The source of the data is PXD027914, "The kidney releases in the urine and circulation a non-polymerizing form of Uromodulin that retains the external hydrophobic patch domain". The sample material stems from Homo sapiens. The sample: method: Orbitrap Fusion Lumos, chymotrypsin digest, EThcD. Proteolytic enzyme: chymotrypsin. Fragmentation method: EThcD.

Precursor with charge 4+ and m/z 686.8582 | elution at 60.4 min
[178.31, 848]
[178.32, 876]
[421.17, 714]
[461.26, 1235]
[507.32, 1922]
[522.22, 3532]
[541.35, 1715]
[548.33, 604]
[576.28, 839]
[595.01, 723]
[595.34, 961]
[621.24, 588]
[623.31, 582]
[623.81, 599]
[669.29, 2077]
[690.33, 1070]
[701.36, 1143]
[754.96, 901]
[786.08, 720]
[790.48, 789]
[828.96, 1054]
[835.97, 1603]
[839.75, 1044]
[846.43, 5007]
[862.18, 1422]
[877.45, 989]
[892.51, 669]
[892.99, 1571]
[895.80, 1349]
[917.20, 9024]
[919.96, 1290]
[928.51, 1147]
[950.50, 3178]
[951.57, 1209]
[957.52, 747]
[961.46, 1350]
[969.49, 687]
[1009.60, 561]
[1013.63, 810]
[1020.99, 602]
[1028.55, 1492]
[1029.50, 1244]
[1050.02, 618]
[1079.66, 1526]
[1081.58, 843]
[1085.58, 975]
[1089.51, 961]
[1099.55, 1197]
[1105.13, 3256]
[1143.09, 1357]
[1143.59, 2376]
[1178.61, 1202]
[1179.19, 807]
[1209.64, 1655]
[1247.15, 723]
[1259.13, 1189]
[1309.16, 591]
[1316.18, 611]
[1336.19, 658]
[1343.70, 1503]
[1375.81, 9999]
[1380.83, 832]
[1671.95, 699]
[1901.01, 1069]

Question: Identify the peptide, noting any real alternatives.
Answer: IVAC[Carbamidomethyl]DNRDQRRDPPQYPVVPVHL, confident, 99%

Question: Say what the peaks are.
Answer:
  461.26 c4
  548.33 z5
  576.28 c5
  623.31 c10++
  623.81 c10++ iso1
  690.33 c6
  701.36 c11++
  828.96 z14++
  846.43 c7
  877.45 c22+++
  892.99 z15++
  919.96 c15++
  950.50 z16++
  961.46 c8
  1028.55 z17++
  1050.02 c17++
  1085.58 z18++
  1089.51 c9
  1099.55 c18++
  1143.09 z19++
  1143.59 z19++ iso1
  1247.15 c21++
  1343.70 y12-NH3
  1901.01 z16+H

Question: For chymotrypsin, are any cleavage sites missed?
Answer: No missed sites.

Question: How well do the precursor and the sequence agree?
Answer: Expected m/z 686.8567; deviation +2.2 ppm.

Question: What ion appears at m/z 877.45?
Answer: The signal at m/z 877.45 is annotated c22+++: the first 22 residues (IVACDNRDQRRDPPQYPVVPVH), charge 3+.

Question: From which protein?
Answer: Non-secretory ribonuclease (RNASE2, P10153), residues 135 to 157.